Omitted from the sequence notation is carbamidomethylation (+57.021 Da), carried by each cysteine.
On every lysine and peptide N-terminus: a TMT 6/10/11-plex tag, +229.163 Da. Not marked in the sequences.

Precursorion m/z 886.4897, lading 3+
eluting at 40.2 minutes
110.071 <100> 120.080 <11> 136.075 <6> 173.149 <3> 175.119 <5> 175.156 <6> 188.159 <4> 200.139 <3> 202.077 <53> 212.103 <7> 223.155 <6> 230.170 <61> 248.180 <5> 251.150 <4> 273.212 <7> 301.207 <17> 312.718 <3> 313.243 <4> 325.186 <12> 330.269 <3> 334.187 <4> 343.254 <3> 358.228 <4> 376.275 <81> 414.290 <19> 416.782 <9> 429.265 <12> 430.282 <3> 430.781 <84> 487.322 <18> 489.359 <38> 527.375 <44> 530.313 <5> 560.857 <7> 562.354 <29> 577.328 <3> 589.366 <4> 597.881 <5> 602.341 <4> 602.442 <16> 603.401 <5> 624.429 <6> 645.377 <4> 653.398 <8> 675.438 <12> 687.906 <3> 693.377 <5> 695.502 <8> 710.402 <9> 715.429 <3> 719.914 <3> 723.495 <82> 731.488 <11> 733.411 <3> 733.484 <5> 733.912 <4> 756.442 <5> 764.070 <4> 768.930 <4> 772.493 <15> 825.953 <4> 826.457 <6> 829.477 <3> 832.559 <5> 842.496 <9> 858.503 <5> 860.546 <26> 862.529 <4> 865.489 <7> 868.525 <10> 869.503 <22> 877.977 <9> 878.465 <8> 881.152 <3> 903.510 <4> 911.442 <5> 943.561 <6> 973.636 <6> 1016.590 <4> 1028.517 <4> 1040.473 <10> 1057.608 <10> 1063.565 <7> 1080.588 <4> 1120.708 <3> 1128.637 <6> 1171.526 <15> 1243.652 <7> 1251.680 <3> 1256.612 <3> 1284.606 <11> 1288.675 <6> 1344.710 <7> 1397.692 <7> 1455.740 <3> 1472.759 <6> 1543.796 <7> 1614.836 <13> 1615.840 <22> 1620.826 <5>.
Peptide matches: {"AIIPVHIFGQCANM[+15.9949]EEILK": "99%"}
PTMs: oxidation on M14
Formula: C114[13C]8H199N27[15N]2O32S2
Theoretical neutral mass: 2656.4486 Da
Precursor error: -0.5 ppm
Share of listed intensity explained: 58%
Backbone bonds with an ion: 17 of 18
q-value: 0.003
Measured neutral mass: 2656.447 Da
Assigned peaks:
* 376.275 = y1
* 489.359 = y2
* 602.442 = y3
* 731.488 = y4
* 301.207 = b1
* 414.290 = b2
* 527.375 = b3
* 624.429 = b4
* 723.495 = b5
* 430.781 = b6²⁺
* 973.636 = b7
* 487.322 = b7²⁺
* 1120.708 = b8
* 560.857 = b8²⁺
* 589.366 = b9²⁺
* 653.398 = b10²⁺
* 733.411 = b11²⁺
* 768.930 = b12²⁺
* 825.953 = b13²⁺
* 1028.517 = b16²⁺
* 943.561 = y6-CH4SO
* 1057.608 = y7-CH4SO
* 1128.637 = y8-CH4SO
* 1288.675 = y9-CH4SO
* 1620.826 = y12-CH4SO
* 273.212 = a1
* 695.502 = a5
* 223.155 = int(HI-CO)
* 251.150 = int(HI)
* 334.187 = int(PVH)
* 110.071 = imm(H)
* 120.080 = imm(F)
* 230.170 = whole tag
* 733.912 = b11²⁺ M+1
* 826.457 = b13²⁺ M+1

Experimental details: The material is from Chryseobacterium sp. P567. For digestion, trypsin was used. MS instrument: Orbitrap Exploris 480 | fragmentation: HCD.